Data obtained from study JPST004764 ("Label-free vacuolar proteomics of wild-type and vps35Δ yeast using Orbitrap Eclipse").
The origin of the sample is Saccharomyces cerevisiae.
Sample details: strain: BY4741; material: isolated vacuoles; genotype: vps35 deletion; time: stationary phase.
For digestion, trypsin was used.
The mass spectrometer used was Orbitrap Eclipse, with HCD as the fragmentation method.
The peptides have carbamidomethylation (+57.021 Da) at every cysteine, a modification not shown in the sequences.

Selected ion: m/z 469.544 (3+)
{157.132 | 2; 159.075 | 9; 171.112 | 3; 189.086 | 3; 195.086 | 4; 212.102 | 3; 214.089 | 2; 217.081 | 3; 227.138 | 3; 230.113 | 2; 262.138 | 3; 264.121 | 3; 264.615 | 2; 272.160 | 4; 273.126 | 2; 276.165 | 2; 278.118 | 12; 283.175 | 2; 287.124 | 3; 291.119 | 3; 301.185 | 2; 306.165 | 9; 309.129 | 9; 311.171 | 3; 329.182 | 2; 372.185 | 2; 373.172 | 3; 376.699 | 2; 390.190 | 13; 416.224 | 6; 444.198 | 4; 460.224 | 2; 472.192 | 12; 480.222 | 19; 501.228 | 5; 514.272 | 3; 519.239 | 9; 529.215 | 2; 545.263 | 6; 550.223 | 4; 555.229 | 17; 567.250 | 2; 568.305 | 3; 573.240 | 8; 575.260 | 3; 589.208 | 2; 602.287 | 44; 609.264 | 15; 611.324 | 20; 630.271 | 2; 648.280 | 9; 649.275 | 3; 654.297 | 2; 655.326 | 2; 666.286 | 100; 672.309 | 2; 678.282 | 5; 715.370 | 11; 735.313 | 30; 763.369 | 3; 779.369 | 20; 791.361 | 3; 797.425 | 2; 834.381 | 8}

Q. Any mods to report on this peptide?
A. Negative.

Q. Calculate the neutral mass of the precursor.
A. 1405.610 Da, which is the difference m/z − 1.00728 multiplied by 3.

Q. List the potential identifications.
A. {"HGNYTVSEEQDK": "secure, 99%"}

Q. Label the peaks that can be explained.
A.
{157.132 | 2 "?"; 159.075 | 9 "?"; 171.112 | 3 "?"; 189.086 | 3 "?"; 195.086 | 4 "b2"; 212.102 | 3 "?"; 214.089 | 2 "?"; 217.081 | 3 "?"; 227.138 | 3 "?"; 230.113 | 2 "?"; 262.138 | 3 "y2"; 264.121 | 3 "?"; 264.615 | 2 "?"; 272.160 | 4 "?"; 273.126 | 2 "?"; 276.165 | 2 "?"; 278.118 | 12 "b5-H2O²⁺"; 283.175 | 2 "?"; 287.124 | 3 "b5²⁺"; 291.119 | 3 "b3-H2O"; 301.185 | 2 "?"; 306.165 | 9 "?"; 309.129 | 9 "b3"; 311.171 | 3 "?"; 329.182 | 2 "?"; 372.185 | 2 "y3-H2O"; 373.172 | 3 "y3-NH3"; 376.699 | 2 "?"; 390.190 | 13 "?"; 416.224 | 6 "?"; 444.198 | 4 "a4"; 460.224 | 2 "?"; 472.192 | 12 "b4"; 480.222 | 19 "?"; 501.228 | 5 "y4-H2O"; 514.272 | 3 "?"; 519.239 | 9 "y4"; 529.215 | 2 "?"; 545.263 | 6 "?"; 550.223 | 4 "?"; 555.229 | 17 "b5-H2O"; 567.250 | 2 "?"; 568.305 | 3 "?"; 573.240 | 8 "b5"; 575.260 | 3 "?"; 589.208 | 2 "?"; 602.287 | 44 "?"; 609.264 | 15 "?"; 611.324 | 20 "?"; 630.271 | 2 "y5-H2O"; 648.280 | 9 "y5"; 649.275 | 3 "?"; 654.297 | 2 "b6-H2O"; 655.326 | 2 "?"; 666.286 | 100 "?"; 672.309 | 2 "b6"; 678.282 | 5 "?"; 715.370 | 11 "?"; 735.313 | 30 "y6"; 763.369 | 3 "?"; 779.369 | 20 "?"; 791.361 | 3 "?"; 797.425 | 2 "?"; 834.381 | 8 "y7"}
Probable second peptide in the scan: SAIGEGM(+15.99)TR [z=2] - b2 = 159.075; b3 = 272.160; y2 = 276.165; b4 = 329.182; y4 = 480.222; y5 = 609.264; y6 = 666.286; y7 = 779.369